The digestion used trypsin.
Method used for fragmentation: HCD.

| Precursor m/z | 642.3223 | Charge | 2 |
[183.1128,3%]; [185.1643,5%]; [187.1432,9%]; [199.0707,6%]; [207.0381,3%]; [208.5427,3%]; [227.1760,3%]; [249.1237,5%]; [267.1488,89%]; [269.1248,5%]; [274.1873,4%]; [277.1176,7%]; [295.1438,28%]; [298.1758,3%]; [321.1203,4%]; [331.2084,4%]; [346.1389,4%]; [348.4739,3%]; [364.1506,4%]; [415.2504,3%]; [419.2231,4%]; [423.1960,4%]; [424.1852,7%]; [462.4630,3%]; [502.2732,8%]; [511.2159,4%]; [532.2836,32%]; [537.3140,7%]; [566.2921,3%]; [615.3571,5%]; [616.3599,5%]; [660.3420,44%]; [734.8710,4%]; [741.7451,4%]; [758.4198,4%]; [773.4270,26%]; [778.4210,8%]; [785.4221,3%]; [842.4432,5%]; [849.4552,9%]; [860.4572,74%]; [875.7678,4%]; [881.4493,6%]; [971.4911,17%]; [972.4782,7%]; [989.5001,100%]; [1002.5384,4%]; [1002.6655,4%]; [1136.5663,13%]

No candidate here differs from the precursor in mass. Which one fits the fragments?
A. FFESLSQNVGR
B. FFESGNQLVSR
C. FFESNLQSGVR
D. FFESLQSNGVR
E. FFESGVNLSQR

The answer is D.

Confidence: near certain
Labelled peaks:
989.5001 → y9
267.1488 → a2
860.4572 → y8
660.3420 → y6
532.2836 → y5
295.1438 → b2
773.4270 → y7
971.4911 → y9-H2O
1136.5663 → y10
424.1852 → b3
277.1176 → FE internal
972.4782 → y9-NH3
249.1237 → FE-CO internal
842.4432 → y8-H2O
364.1506 → FES internal
274.1873 → y2
331.2084 → y3
511.2159 → b4
346.1389 → FES-H2O internal